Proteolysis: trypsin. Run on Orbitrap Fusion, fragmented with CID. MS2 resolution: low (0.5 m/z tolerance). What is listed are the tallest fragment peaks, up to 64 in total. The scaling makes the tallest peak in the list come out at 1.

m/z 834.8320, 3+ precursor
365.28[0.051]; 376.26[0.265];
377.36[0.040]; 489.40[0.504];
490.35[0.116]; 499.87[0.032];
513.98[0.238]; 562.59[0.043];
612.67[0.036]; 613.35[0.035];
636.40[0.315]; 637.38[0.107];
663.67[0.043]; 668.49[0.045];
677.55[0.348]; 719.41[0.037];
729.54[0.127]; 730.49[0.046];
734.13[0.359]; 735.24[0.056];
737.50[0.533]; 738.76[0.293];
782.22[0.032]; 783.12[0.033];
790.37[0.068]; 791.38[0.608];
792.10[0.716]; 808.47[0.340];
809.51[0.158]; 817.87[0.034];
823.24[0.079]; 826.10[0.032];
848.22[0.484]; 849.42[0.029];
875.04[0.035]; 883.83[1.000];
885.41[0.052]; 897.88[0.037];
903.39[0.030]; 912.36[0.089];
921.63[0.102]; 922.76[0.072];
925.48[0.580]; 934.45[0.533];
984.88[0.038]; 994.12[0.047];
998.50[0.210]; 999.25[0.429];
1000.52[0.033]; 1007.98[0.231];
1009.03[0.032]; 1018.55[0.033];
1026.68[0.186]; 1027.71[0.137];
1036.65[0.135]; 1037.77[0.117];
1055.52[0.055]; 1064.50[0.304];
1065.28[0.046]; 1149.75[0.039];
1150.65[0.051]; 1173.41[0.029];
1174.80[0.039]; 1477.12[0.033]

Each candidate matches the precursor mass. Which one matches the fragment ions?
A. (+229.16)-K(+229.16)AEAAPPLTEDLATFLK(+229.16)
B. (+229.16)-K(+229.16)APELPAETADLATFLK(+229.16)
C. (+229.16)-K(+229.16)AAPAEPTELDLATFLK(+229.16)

(+229.16)-K(+229.16)AAPAEPTELDLATFLK(+229.16), choice C. The counts of b and y ions that match are 21 for A, 16 for B and 26 for C.

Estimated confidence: 0.99
Fragment ions:
* 883.83 = b(13)²⁺
* 791.38 = b(11)²⁺
* 737.50 = y(4)
* 934.45 = b(14)²⁺
* 489.40 = y(2)
* 848.22 = b(12)²⁺
* 734.13 = b(10)²⁺
* 677.55 = b(9)²⁺
* 808.47 = y(5)
* 636.40 = y(3)
* 1064.50 = b(16)²⁺
* 738.76 = y(11)²⁺
* 376.26 = y(1)
* 513.98 = b(6)²⁺
* 1007.98 = b(15)²⁺
* 998.50 = b(15)-H2O²⁺
* 1026.68 = b(6)
* 1027.71 = b(6) iso1
* 1036.65 = y(7)
* 729.54 = b(3)
* 490.35 = y(2) iso1
* 637.38 = y(3) iso1
* 921.63 = y(6)
* 922.76 = y(6) iso1
* 365.28 = b(3)²⁺
* 730.49 = b(3) iso1
* 668.49 = b(9)-H2O²⁺
* 562.59 = b(7)²⁺
* 377.36 = y(1) iso1
* 1149.75 = y(8)
* 719.41 = y(4)-H2O
* 1018.55 = y(7)-H2O